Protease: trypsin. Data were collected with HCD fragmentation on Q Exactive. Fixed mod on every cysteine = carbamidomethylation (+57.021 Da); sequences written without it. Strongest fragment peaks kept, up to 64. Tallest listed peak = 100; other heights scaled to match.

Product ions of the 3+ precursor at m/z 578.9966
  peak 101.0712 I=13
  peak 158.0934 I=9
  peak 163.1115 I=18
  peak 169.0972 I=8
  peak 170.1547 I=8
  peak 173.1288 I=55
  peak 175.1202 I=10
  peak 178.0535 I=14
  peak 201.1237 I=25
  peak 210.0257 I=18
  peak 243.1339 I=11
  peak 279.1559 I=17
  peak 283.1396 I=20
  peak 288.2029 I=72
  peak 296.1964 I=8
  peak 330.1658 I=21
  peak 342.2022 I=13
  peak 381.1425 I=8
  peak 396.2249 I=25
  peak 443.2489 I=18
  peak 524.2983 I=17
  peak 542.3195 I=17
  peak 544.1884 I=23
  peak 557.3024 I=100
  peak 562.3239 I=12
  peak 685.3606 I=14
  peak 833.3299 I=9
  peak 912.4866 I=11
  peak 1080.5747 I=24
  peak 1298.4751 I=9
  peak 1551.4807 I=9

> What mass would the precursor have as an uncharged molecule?
1733.968 Da, calculated as (m/z − 1.00728) × 3.

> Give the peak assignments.
| m/z | ion |
|---|---|
| 175.1202 | y1 |
| 288.2029 | y2 |
| 557.3024 | y5 |
| 279.1559 | y5^2 |
| 685.3606 | y6 |
| 912.4866 | y8 |
| 1080.5747 | y10 |
| 201.1237 | b2 |
| 330.1658 | b3 |
| 443.2489 | b4 |
| 542.3195 | b5 |
| 158.0934 | y1-17 |
| 524.2983 | b5-18 |
| 173.1288 | a2 |
| 169.0972 | internal PA |
| 243.1339 | internal EL |
| 283.1396 | internal PAN |
| 342.2022 | internal VEL |
| 396.2249 | internal LPAN |
| 101.0712 | imm(Q) |

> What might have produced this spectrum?
TVELVLPANLQPGDLR (prob. 99%)

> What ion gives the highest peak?
The identity of the m/z 557.3024 peak is y5: the last 5 residues (PGDLR), charge 1+.

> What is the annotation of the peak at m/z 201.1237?
The ion observed at m/z 201.1237 is b2. It represents the first 2 residues (TV), charge 1+.

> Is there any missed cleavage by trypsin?
No missed cleavages.